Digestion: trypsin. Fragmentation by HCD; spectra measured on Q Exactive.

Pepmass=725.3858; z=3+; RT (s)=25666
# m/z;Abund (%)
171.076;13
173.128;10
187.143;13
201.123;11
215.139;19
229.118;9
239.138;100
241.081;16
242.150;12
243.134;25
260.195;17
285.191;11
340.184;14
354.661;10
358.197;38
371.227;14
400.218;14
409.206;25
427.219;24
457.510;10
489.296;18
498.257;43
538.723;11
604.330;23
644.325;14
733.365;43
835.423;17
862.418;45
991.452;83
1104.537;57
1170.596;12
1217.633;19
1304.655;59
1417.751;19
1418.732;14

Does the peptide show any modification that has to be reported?
Yes, specifically acetylation on the N-terminus.

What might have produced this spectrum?
(+42.01)-TLTSAAGIISLLEEEDTQLK - secure

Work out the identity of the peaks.
b(2)-H2O+ (239.138) | y(8)+ (991.452) | y(11)+ (1304.655) | y(9)+ (1104.537) | y(7)+ (862.418) | y(6)+ (733.365) | b(5)-H2O+ (498.257) | b(3)+ (358.197) | int(LE) (243.134) | b(4)-H2O+ (427.219) | y(5)+ (604.330) | int(LT) (215.139) | y(12)+ (1417.751) | y(10)+ (1217.633) | y(4)+ (489.296) | y(2)+ (260.195) | b(7)+ (644.325) | b(3)-H2O+ (340.184) | y(3)-NH3+ (371.227) | int(LT-CO) (187.143) | int(QL) (242.150) | int(IS) (201.123) | int(IS-CO) (173.128)

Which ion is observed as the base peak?
The peak at m/z 239.138 belongs to b(2)-H2O+, i.e. the first 2 residues (TL), charge 1+ after loss of water.

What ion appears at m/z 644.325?
The peak at m/z 644.325 belongs to b(7)+, i.e. the first 7 residues (TLTSAAG), charge 1+.